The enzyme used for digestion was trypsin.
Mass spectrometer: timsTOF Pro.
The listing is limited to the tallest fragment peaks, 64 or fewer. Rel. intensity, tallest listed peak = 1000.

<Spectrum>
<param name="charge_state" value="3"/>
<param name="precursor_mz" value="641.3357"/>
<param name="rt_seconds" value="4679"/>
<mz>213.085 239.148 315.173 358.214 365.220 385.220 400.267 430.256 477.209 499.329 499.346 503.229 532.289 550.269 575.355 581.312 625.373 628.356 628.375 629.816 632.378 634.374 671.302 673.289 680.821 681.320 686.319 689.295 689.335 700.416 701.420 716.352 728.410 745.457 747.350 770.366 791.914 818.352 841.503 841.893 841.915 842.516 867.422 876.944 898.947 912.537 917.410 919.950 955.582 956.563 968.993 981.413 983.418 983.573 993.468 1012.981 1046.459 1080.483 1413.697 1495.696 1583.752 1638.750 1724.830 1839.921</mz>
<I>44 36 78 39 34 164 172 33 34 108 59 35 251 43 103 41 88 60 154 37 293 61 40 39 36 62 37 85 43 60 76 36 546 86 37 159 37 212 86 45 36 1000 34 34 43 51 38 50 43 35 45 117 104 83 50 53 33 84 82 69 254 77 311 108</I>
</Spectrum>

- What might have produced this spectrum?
  DMQKWEYVPLGPFLAK
P(correct): 99%
Close rivals: none found

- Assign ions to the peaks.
    842.516 y8
  632.378 y6
  818.352 b6
  981.413 b7
  575.355 y5
  625.373 internal-PLGPFL
  745.457 y7
  1080.483 b8
  671.302 b5-H2O
  358.214 internal-PFL
  503.229 b4
  365.220 internal-PLGP

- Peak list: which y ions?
  y5, y6, y7 and y8.

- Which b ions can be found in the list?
  b4, b6, b7 and b8.

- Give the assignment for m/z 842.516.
  The peak at m/z 842.516 belongs to y8, i.e. the last 8 residues (PLGPFLAK), charge 1+.